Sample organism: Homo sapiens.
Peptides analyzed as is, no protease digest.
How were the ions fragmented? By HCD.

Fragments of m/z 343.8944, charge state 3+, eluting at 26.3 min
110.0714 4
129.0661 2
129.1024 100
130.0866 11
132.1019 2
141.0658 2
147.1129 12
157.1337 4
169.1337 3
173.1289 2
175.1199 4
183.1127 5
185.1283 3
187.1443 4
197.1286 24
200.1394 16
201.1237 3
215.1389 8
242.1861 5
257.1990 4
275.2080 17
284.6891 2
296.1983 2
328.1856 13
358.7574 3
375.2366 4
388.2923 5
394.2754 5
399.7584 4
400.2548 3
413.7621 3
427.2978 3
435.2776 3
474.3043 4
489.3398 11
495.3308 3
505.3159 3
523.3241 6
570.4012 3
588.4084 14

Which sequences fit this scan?
1) ELAKVTIKK (secure, 99%)

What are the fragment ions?
129.1024 y1-H2O
275.2080 y2
588.4084 y5
147.1129 y1
130.0866 y1-NH3
489.3398 y4
215.1389 a2
523.3241 b5-H2O
388.2923 y3
394.2754 y7++
257.1990 y2-H2O
358.7574 y6++
570.4012 y5-H2O
400.2548 int(AKVT)

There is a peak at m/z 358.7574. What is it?
Assignment for m/z 358.7574: y6++, i.e. the last 6 residues (KVTIKK), charge 2+.

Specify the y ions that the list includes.
y1, y2, y3, y4, y5, y6 and y7.